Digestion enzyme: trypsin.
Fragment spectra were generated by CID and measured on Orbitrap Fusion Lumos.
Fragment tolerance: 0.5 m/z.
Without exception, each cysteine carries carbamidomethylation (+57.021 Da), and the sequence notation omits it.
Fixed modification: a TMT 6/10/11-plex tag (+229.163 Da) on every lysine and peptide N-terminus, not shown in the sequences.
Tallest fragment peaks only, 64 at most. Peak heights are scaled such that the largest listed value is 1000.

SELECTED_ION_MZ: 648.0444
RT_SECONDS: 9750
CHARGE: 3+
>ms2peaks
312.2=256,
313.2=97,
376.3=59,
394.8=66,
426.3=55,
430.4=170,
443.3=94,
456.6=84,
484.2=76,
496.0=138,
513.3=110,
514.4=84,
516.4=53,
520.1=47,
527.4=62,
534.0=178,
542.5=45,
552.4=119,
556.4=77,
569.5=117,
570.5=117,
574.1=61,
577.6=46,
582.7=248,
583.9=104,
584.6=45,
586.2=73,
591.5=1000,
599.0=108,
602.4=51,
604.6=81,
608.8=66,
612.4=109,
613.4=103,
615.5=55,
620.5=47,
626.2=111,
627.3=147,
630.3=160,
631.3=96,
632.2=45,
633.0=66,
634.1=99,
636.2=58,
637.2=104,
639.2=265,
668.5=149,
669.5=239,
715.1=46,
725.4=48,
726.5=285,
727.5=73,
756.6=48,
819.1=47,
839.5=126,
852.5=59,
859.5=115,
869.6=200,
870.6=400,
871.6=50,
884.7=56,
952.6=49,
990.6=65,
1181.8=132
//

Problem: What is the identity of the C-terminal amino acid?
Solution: It is arginine (R).

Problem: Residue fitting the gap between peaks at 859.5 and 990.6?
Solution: The interval measures 131.1 and matches methionine (M), residue mass 131.0.

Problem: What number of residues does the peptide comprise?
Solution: 16 residues.

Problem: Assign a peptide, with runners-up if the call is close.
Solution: LSSSLAAMLIGILHMR
How sure: firm
Next best: none close

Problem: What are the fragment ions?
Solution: 443.3 (y3) | 556.4 (y4) | 669.5 (y5) | 726.5 (y6) | 839.5 (y7) | 952.6 (y8) | 542.5 (y9^2) | 430.4 (b2) | 859.5 (b7) | 990.6 (b8) | 496.0 (b8^2) | 552.4 (b9^2) | 608.8 (b10^2) | 819.1 (b14^2) | 884.7 (b15^2) | 426.3 (y3-NH3) | 727.5 (y6 13C)

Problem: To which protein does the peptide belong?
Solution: Testis-expressed protein 10 (TEX10, Q9NXF1), residues 645 to 660.

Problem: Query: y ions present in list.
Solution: y3, y4, y5, y6, y7, y8 and y9.

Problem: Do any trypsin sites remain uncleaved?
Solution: Missed cleavages: none.

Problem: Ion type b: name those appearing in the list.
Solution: b2, b7, b8, b9, b10, b14 and b15.